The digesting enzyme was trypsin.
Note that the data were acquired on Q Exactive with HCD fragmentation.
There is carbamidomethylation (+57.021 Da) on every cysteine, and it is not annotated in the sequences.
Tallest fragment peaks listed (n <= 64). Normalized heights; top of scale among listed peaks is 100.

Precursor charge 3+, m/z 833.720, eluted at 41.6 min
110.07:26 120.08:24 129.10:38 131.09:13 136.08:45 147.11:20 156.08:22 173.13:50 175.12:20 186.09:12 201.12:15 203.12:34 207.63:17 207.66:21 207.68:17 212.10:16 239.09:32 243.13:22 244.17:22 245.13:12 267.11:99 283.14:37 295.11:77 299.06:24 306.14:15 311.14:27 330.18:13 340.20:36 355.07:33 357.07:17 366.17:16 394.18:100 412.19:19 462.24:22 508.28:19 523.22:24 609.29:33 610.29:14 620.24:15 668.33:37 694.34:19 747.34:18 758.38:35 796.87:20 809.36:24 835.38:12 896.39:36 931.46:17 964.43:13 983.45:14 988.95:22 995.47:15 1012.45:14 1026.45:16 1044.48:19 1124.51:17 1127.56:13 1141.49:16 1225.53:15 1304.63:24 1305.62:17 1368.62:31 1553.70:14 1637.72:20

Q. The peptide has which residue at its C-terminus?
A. Lysine (K)

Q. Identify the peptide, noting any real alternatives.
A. M[+15.9949]FVEPNKPGDPFEVSDADTM[+15.9949]LK
Estimated probability: 0.99
Other candidates: none found

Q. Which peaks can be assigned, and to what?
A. 120.08 = immonium F | 129.10 = y1-18 | 147.11 = y1 | 267.11 = a2 | 295.11 = b2 | 330.18 = b3-64 | 340.20 = internal PNK | 394.18 = b3 | 508.28 = y4 | 523.22 = b4 | 609.29 = internal PNKPGD | 694.34 = y6 | 809.36 = y7 | 896.39 = y8 | 931.46 = y9-64 | 988.95 = y18(2+) | 995.47 = y9 | 1044.48 = y19-18(2+) | 1124.51 = y10 | 1304.63 = y12-64 | 1368.62 = y12 | 1637.72 = y15

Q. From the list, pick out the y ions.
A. y1, y4, y6, y7, y8, y9, y10, y12, y15 and y18.